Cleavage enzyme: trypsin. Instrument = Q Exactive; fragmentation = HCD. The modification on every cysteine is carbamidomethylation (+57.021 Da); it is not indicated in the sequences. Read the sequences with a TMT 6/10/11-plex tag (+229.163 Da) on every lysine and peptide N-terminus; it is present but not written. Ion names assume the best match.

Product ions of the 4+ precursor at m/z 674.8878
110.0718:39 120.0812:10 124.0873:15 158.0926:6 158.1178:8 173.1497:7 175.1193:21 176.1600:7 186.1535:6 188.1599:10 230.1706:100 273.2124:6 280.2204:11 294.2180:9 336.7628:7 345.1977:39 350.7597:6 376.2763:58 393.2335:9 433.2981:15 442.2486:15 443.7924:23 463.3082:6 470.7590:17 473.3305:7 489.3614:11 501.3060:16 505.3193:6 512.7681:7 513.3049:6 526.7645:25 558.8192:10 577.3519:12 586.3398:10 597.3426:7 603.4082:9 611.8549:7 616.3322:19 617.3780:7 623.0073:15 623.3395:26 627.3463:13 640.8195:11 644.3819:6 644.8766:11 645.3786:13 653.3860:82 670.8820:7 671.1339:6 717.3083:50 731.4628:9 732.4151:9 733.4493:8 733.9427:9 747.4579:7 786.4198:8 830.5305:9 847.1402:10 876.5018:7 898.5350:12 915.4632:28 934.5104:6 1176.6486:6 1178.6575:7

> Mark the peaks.
376.2763 is y1 +K, 489.3614 is y2 +L, 603.4082 is y3 +N, 731.4628 is y4 +Q, 830.5305 is y5 +V, 733.4493 is y8++ +YKD, 294.2180 is b1++ +K, 350.7597 is b2++ +L, 443.7924 is b4++ +AD, 501.3060 is b5++ +D, 558.8192 is b6++ +D, 616.3322 is b7++ +D, 876.5018 is b9++ +YK, 623.0073 is b10+++ +D, 230.1706 is whole tag, 623.3395 is b10+++ M+1

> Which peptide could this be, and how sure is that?
KLADDDDYKDVQNLK 0.99

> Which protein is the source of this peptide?
Spectrin alpha chain, erythrocytic 1 (Spta1, P08032), residues 601 to 615.

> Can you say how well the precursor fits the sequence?
Error in ppm: +0.6 (calculated m/z 674.8874).

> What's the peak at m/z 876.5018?
The ion b9++ accounts for m/z 876.5018: the first 9 residues (KLADDDDYK), charge 2+.

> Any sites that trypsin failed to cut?
Missed sites: 2, after K1 and K9.